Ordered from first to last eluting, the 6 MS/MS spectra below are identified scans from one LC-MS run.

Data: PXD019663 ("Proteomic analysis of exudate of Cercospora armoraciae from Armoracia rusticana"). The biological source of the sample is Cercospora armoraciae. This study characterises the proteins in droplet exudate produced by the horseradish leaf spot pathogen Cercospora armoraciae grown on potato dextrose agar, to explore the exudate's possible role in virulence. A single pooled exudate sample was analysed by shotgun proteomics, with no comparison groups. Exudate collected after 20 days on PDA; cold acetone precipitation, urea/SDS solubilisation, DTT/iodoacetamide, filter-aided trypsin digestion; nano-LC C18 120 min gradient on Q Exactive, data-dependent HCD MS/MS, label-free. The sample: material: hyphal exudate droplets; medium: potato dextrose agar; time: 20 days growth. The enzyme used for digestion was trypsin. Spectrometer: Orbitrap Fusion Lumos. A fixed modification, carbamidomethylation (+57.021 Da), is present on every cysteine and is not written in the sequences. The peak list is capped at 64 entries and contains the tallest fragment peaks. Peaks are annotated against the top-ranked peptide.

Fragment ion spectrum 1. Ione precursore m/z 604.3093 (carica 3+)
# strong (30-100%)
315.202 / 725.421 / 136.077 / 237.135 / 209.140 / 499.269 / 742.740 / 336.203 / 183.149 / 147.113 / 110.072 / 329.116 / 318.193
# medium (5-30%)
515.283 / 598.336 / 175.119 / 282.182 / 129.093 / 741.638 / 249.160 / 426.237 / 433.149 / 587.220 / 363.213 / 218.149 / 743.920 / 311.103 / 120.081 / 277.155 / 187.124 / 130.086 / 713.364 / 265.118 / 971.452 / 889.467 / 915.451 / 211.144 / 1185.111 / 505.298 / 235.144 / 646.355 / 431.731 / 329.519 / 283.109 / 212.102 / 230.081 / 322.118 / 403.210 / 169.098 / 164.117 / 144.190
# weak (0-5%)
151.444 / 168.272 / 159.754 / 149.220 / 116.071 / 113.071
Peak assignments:
  147.113 y1 +K
  218.149 y2 +A
  315.202 y3 +P
  515.283 y5 +AE
  725.421 y7 +PI
  363.213 y7^2
  237.135 b2 +HV
  336.203 b3 +V
  499.269 b4 +Y
  598.336 b5 +V
  713.364 b6 +D
  971.452 b9 +SNG
  130.086 y1-NH3
  426.237 y4-H2O
  318.193 b3-H2O
  209.140 a2
  169.098 int(PA)
  183.149 int(PI-CO)
  211.144 int(PI)
  212.102 int(NP)
  282.182 int(PIA)
  110.072 Imm-H
  136.077 Imm-Y
Call: HVVYVDSNGNPIAEPAK selected as M+1 (prob. 98%)
Mods: none; Elemental formula: C80H124N22O26; Share of listed intensity explained: 66%; Bonds covered: 11 of 16

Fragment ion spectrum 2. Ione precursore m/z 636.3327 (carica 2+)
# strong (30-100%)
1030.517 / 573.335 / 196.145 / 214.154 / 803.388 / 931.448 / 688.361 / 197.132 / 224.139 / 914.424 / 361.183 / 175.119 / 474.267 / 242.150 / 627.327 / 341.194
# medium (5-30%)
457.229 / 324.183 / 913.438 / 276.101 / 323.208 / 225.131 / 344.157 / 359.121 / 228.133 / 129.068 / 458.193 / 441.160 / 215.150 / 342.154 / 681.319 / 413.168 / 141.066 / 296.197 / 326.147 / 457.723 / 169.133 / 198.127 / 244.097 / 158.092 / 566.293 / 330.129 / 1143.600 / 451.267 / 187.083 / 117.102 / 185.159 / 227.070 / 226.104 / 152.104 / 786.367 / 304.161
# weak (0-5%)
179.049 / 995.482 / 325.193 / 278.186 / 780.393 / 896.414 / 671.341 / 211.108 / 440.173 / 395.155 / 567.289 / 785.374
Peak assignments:
  175.119 y1 +R
  304.161 y2 +E
  361.183 y3 +G
  474.267 y4 +L
  573.335 y5 +V
  688.361 y6 +D
  803.388 y7 +D
  931.448 y8 +Q
  1030.517 y9 +V
  1143.600 y10 +L
  242.150 b2 +QL
  158.092 y1-NH3
  344.157 y3-NH3
  671.341 y6-NH3
  785.374 y7-H2O
  786.367 y7-NH3
  913.438 y8-H2O
  914.424 y8-NH3
  224.139 b2-H2O
  323.208 b3-H2O
  451.267 b4-H2O
  566.293 b5-H2O
  681.319 b6-H2O
  780.393 b7-H2O
  214.154 a2
  627.327 p-H2O^2
  228.133 int(VQ)
  330.129 int(DDV)
  359.121 int(QDD)
Call: QLVQDDVLGER (prob. 99%)
Mods: none; Elemental formula: C53H90N16O20; Share of listed intensity explained: 67%; Bonds covered: 10 of 10

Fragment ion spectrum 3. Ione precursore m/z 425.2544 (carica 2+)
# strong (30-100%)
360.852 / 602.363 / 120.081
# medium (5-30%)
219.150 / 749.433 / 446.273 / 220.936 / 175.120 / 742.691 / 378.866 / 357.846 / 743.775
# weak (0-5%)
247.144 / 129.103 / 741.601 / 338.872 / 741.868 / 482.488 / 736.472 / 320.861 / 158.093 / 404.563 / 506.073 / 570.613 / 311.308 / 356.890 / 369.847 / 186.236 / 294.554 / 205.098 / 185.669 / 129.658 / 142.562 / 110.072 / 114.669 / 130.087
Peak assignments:
  175.120 y1 +R
  446.273 y4 +TGL
  602.363 y6 +GV
  749.433 y7 +F
  247.144 b2 +VF
  158.093 y1-NH3
  219.150 a2
  205.098 int(FG)
  120.081 Imm-F
Call: VFGVTGLR selected as M+1 (prob. 95%)
Mods: none; Elemental formula: C39H65N11O10; Share of listed intensity explained: 42%; Bonds covered: 4 of 7

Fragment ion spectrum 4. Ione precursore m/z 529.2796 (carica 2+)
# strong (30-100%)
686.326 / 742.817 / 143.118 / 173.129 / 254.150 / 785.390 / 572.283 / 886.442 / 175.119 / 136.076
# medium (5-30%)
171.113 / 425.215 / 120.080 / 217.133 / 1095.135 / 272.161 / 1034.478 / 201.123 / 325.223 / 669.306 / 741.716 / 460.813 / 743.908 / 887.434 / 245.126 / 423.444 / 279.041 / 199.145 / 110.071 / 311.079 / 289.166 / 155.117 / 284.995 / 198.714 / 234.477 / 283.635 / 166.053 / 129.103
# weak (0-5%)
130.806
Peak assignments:
  175.119 y1 +R
  425.215 y3 +YS
  572.283 y4 +F
  686.326 y5 +N
  785.390 y6 +V
  886.442 y7 +T
  171.113 b2 +GL
  272.161 b3 +T
  245.126 y2-NH3
  669.306 y5-NH3
  254.150 b3-H2O
  143.118 a2
  173.129 int(TV-CO)
  201.123 int(TV)
  120.080 Imm-F
  136.076 Imm-Y
Call: GLTVNFYSR selected as M+1 (prob. 99%)
Mods: none; Elemental formula: C48H73N13O14; Share of listed intensity explained: 67%; Bonds covered: 6 of 8

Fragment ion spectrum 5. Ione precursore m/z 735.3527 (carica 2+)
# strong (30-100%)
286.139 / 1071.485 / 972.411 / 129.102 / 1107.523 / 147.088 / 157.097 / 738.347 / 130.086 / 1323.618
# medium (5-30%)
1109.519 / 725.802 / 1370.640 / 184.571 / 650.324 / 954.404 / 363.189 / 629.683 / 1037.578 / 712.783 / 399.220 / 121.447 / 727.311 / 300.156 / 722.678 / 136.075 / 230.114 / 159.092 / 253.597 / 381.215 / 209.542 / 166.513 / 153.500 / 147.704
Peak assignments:
  363.189 y3 +TDK
  972.411 y8
  1071.485 y9 +V
  1370.640 y12 +GEL
  157.097 b2 +VG
  286.139 b3 +E
  399.220 b4 +L
  1107.523 b10
  1323.618 b12 +TD
  130.086 y1-NH3
  954.404 y8-H2O
  381.215 b4-H2O
  129.102 a2
  300.156 int(GEL)
Call: VGELVEETLDTDK + a sodium ion in place of a proton (+21.982 Da) (site open) (prob. 90%)

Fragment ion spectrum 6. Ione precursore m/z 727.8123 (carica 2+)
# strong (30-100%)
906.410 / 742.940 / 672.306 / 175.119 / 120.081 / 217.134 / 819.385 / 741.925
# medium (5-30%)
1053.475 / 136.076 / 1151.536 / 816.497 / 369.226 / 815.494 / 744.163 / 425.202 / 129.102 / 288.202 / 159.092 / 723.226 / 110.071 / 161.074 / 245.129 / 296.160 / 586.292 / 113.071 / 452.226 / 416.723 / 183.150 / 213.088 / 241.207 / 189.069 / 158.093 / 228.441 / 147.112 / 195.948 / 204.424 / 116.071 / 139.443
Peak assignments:
  175.119 y1 +R
  452.226 y3 +NY
  672.306 y5 +GY
  819.385 y6 +F
  906.410 y7 +S
  1053.475 y8 +F
  189.069 b2 +GM
  158.093 y1-NH3
  161.074 a2
  213.088 int(DP)
  217.134 int(PF-CO)
  245.129 int(PF)
  120.081 Imm-F
  136.076 Imm-Y
Call: GMDPFSFGYNYR selected as M+1 (prob. 99%)
Mods: none; Elemental formula: C67H88N16O19S; Share of listed intensity explained: 52%; Bonds covered: 7 of 11